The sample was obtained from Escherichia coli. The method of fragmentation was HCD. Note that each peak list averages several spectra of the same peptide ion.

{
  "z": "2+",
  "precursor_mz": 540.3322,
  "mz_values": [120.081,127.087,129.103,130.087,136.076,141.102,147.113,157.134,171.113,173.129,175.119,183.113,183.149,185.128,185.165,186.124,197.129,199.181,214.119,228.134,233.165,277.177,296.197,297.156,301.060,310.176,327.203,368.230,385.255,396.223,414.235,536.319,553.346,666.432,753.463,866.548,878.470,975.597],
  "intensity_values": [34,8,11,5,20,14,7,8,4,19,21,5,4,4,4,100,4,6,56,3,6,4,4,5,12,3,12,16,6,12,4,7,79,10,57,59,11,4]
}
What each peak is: 175.119 (y1); 186.124 (a2); 214.119 (b2); 277.177 (y5++); 310.176 (b3-NH3); 327.203 (b3); 368.230 (y3-NH3); 385.255 (y3); 396.223 (b4-H2O); 414.235 (b4); 536.319 (y5-NH3); 553.346 (y5); 666.432 (y6); 753.463 (y7); 866.548 (y8)
Top hit: NVISLPAPLR, probability 99%
Elemental formula: C49H86N14O13; Theoretical neutral mass: 1078.6499 Da; Bonds covered: 6 of 9; Residues whose order the peaks leave open: N1-V2, P6-A7, P8-L9